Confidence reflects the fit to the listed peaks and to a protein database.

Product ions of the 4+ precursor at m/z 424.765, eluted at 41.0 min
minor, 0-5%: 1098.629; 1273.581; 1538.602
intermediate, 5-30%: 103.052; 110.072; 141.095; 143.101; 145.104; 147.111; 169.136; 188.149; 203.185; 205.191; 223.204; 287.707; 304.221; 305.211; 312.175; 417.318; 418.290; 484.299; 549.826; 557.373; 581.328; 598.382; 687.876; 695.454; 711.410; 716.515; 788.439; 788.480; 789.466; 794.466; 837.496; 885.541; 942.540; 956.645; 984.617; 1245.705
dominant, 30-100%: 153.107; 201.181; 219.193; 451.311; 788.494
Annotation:
  451.311 y1 +K[+304.2054]
  598.382 y2 +F
  418.290 b1 +[+304.2054]-L
  287.707 b2++ +R
  788.494 b4 +VD
  885.541 b5 +P
  984.617 b6 +V
  1098.629 b7 +N
  549.826 b7++
  1245.705 b8 +F
  794.466 y4-NH3
  557.373 b2-NH3
  484.299 b6-NH3++
  305.211 whole tag
Likeliest peptide: [+304.2054]-LRVDPVNFK[+304.2054]
Match confidence: very high
Mods: an iTRAQ 8-plex tag on the N-terminus and an iTRAQ 8-plex tag on K9
Chemical formula: C64[13C]14H130N20[15N]2O19
Theoretical neutral mass: 1695.0293 Da
Matched intensity: 43%
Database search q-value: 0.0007
Neutral mass: 1695.031 Da
Stretches of unproven order: V3-D4

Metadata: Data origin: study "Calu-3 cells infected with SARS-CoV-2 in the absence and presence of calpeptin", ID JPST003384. Species: Homo sapiens. Conditions of this sample: strain: Calu-3; material: cells. The digesting enzyme was trypsin. MS instrument: TripleTOF 5600.